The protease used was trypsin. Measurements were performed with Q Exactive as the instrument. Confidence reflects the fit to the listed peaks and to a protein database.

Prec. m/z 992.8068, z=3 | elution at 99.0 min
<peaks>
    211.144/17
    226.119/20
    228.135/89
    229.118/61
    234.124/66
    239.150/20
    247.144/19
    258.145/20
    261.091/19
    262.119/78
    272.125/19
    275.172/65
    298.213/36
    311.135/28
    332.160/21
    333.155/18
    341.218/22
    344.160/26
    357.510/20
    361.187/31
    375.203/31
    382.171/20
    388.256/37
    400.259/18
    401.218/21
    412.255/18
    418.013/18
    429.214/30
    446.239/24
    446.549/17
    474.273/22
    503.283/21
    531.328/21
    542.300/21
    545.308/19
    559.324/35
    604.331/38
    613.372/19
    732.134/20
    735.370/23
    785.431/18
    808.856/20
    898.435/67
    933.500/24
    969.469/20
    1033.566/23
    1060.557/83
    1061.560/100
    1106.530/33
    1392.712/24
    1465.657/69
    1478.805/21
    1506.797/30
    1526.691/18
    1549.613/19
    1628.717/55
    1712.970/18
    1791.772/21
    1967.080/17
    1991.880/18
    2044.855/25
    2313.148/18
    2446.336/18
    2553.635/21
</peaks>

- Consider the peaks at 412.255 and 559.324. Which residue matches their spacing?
  Delta = 147.069; match: phenylalanine (F) (residue mass 147.068).

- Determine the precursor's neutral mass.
  Applying (m/z − 1.00728) × 3 yields 2975.399 Da.

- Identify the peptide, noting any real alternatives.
  ALLNFVEAQAQYYAQC(+57.02)HAYMTDLQK 0.99

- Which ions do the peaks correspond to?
  y2+ = 275.172; y3+ = 388.256; y4+ = 503.283; y5+ = 604.331; y6+ = 735.370; y7+ = 898.435; y8+ = 969.469; y9+ = 1106.530; y12+ = 1465.657; y13+ = 1628.717; y14+ = 1791.772; b3+ = 298.213; b4+ = 412.255; b5+ = 559.324; y2-NH3+ = 258.145; b5-NH3+ = 542.300; a5+ = 531.328; internal LLN = 341.218; internal NFV = 361.187; internal LNF = 375.203; internal LNFV = 474.273

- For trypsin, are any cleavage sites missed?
  The peptide contains none.

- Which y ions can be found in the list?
  y2, y3, y4, y5, y6, y7, y8, y9, y12, y13 and y14.

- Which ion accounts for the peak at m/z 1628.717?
  The m/z 1628.717 peak is y13+, meaning the last 13 residues (YAQCHAYMTDLQK), charge 1+.

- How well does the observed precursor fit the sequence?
  Error in ppm: +1.3 (calculated m/z 992.8055).